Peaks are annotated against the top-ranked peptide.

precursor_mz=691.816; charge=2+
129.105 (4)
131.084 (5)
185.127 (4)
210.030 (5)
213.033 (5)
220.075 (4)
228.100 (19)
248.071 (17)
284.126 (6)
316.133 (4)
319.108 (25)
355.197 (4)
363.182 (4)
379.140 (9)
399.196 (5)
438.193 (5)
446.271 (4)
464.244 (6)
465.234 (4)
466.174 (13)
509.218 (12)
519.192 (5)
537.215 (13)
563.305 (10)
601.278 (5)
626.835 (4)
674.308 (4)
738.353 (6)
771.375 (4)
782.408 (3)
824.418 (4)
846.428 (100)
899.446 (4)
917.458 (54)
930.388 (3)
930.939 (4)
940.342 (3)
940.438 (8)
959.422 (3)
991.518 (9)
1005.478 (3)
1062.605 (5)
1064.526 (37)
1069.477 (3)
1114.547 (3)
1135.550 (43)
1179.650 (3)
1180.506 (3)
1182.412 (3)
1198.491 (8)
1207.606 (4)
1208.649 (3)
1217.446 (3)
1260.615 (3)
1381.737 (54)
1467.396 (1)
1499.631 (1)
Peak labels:
220.075 a2
248.071 b2
284.126 internal PAD
319.108 b3
363.182 y3
464.244 y4
466.174 b4
509.218 a5
537.215 b5
563.305 y5
846.428 y8
899.446 y9-H2O
917.458 y9
1064.526 y10
1135.550 y11
Possible identities: {"SC(cam)AFAPADVTSEK": "99%"}
Modifications: carbamidomethylation on C2
Formula: C58H91N15O22S
From protein: 3-hydroxyacyl-CoA dehydrogenase type-2 (HSD17B10, A0A8D1WB63)
Residues: 89-101
Order taken from the database: S1-C2, P6-D8, S11-K13

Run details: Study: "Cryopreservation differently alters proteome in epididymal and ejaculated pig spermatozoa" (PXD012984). Species of origin: Sus scrofa domesticus. The study compares the proteome of fresh and frozen-thawed boar spermatozoa taken from the cauda epididymis and from the ejaculate of the same boars, which differ in how well they survive freezing. Four sperm sources (fresh and frozen-thawed, epididymal and ejaculated) were quantified by SWATH with three technical replicates each. Protein cleavage by trypsin. Spectra were acquired on TripleTOF 5600.